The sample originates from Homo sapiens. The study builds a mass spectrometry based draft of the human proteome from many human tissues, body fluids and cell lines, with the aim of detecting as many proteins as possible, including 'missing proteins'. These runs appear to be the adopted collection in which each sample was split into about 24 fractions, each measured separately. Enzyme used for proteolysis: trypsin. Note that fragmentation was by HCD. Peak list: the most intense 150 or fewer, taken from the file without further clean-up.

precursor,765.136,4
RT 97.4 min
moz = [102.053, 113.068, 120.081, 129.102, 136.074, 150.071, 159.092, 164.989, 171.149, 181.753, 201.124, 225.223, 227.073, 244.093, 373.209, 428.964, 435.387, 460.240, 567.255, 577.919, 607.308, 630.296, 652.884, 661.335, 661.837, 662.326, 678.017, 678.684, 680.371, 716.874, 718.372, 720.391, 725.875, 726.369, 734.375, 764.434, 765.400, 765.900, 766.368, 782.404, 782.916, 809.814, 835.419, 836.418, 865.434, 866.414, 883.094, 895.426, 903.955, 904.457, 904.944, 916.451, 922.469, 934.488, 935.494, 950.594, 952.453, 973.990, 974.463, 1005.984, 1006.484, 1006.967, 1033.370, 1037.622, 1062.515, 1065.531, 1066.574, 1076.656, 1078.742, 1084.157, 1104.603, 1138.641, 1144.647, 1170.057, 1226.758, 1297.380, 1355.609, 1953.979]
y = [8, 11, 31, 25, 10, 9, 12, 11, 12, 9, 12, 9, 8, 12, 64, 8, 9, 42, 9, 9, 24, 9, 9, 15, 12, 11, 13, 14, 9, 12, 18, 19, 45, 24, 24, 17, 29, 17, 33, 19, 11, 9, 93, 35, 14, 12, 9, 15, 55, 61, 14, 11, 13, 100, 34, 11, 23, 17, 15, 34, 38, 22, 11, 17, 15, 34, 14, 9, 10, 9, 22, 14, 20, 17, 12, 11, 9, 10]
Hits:
1) FRIEDGFSLKEQLQDM(ox)GLVDLFSPEK [0.99]
PTMs: oxidation on M16
Elemental formula: C137H213N33O44S
Share of listed intensity explained: 55%
Backbone bonds with an ion: 14 of 25
Organism: Homo sapiens
Observed mass: 3056.515 Da
Residues whose order the peaks leave open: F1-D5, G6-S8, K10-Q12, Q14-D15, P24-K26
Ions assigned: 120.08 imm. F, 129.10 y1-H2O, 201.12 int SL, 244.09 int QD, 373.21 y3, 460.24 y4, 607.31 y5, 661.34 b5, 716.87 b12-H2O++, 720.39 y6, 725.88 b12++, 782.40 b13++, 835.42 y7, 836.42 y7 13C, 903.96 b15++, 904.46 b15++ 13C, 934.49 y8, 935.49 y8 13C, 952.45 b8, 1005.98 b17++, 1006.48 b17++ 13C, 1062.52 b18++, 1065.53 b9, 1104.60 y10